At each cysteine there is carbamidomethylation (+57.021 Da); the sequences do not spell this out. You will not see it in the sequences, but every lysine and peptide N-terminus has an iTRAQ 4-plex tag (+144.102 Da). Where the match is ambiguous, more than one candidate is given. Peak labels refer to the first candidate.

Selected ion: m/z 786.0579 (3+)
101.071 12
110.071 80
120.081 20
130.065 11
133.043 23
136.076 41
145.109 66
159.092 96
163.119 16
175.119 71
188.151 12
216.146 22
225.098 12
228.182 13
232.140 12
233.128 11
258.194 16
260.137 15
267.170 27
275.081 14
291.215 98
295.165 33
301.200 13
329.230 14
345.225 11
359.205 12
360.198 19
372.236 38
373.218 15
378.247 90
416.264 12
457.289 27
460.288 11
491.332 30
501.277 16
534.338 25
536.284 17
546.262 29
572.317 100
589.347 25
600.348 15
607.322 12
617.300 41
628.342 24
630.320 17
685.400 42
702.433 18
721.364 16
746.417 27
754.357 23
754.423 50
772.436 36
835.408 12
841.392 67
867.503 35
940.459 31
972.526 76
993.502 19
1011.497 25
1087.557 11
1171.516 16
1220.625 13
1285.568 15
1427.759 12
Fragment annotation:
175.119,y1 +R
232.140,y2 +G
360.198,y3 +Q
546.262,y5 +GE
617.300,y6 +A
754.357,y7 +H
841.392,y8 +S
940.459,y9 +V
1011.497,y10 +A
1171.516,y11 +C
1285.568,y12 +N
216.146,b1 +A
329.230,b2 +L
457.289,b3 +Q
572.317,b4 +D
685.400,b5 +I
772.436,b6 +S
754.423,b6-18
867.503,b7-18
188.151,a1
225.098,int SH
275.081,int NC
101.071,immonium Q
110.071,immonium H
133.043,immonium C(cam)
159.092,immonium W
145.109,whole tag
Suggested sequence: ALQDISLWNCAVSHAGEQGR
Posterior probability: 99%
Modifications: only the fixed ones | Elemental formula: C97[13C]3H158N31[15N]O32S | Monoisotopic mass: 2355.1512 Da | Precursor mass error: +0.3 ppm | Share of listed intensity explained: 53% | Bonds covered: 17 of 19 | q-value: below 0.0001 | Source protein: Tubulin-specific chaperone E (Tbce, Q8CIV8) | Taxon: Mus musculus | Order not shown by the fragments: L7-W8, G16-E17

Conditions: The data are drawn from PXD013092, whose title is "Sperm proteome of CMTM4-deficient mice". Sample origin: Mus musculus. Protein digestion was performed with trypsin. Instrument | Q Exactive.